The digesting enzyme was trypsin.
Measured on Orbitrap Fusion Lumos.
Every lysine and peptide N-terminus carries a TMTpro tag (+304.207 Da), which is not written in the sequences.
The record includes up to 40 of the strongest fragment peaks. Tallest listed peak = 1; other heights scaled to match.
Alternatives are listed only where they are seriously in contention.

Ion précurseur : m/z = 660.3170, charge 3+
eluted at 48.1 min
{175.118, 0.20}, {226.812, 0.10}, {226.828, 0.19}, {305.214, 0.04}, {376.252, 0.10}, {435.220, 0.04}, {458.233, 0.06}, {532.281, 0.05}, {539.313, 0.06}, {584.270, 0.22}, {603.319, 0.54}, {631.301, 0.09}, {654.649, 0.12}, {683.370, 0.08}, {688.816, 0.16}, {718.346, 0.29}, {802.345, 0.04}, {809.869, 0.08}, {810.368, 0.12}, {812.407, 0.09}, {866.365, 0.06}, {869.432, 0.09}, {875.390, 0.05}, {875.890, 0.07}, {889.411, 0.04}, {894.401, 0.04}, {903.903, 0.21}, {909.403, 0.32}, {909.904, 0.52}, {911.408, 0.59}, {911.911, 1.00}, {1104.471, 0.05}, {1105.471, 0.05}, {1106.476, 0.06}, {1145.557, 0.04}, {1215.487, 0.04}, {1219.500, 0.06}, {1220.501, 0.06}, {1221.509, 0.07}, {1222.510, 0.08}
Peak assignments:
603.319 → y6
718.346 → y7
584.270 → y12++
175.118 → y1
654.649 → precursor-NH3+++
376.252 → b1
869.432 → b6
812.407 → b5
683.370 → b4
458.233 → y4-NH3
539.313 → b2
532.281 → y5
305.214 → whole tag
802.345 → y16++
Peptide call: AYSGEGAIADDAGNVSR with a sodium ion in place of a proton (+21.982 Da) (unlocalised) (prob. 0.90)
Observed mass: 1977.929 Da